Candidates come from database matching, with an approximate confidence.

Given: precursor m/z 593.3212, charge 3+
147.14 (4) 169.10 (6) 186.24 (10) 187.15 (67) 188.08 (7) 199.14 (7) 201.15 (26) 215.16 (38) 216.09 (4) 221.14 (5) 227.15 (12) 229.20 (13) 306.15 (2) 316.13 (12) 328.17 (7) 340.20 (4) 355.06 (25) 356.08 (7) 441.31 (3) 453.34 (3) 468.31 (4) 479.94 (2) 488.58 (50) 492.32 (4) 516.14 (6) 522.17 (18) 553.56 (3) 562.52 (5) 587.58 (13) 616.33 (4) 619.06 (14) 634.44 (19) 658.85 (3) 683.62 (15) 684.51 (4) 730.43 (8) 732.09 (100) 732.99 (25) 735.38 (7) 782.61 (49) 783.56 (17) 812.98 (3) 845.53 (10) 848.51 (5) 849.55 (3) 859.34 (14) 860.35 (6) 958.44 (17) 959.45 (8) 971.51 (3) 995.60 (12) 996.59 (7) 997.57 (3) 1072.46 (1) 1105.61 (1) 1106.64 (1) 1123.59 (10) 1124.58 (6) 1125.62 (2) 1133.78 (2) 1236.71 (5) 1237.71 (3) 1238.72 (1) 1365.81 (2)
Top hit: DVTPEIQFLSRPTFK
Estimated probability: 99%
Next best: none in contention
Mods: none; Chemical formula: C82H128N20O24; Calculated monoisotopic mass: 1776.9410 Da; Mass error: +0.4 ppm; Intensity explained: 59%; Cleavages seen: 10 of 14; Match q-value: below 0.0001; Source protein: Cadherin-7 (Cdh7, Q8BM92); Species: Mus musculus; Observed mass: 1776.942 Da; Stretches of unproven order: D1-V2, S10-R11, P12-F14
Assigned peaks:
y1 147.14
y4 492.32
y6 735.38
y7 848.51
y8 995.60
y9 1123.59
y9²⁺ 562.52
y10 1236.71
y10²⁺ 619.06
y11 1365.81
y12²⁺ 732.09
y12³⁺ 488.58
y13²⁺ 782.61
b2 215.16
b3 316.13
a2 187.15
y13³⁺ or b9²⁺ 522.17
y11²⁺ or b12-H2O²⁺ 683.62
parent-H2O³⁺ 587.58
y7+i 849.55
y8+i 996.59
y9+i 1124.58
y10+i 1237.71

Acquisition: Sample organism: Mus musculus. The study seeks binding partners of the synaptic protein CTNND2 (delta-catenin) in developing synapses. Synaptic membrane fractions from postnatal day 15 mouse brains were immunoprecipitated with an anti-CTNND2 antibody or control rabbit IgG, and the bound proteins were identified by LC-MS/MS. Conditions of this sample: strain: Swiss; material: brain synaptic membrane fraction; time: postnatal day 15. The sample was digested using trypsin. Fragmentation by HCD; spectra measured on Orbitrap Fusion. The fragment scans are low resolution (about ±0.5 m/z).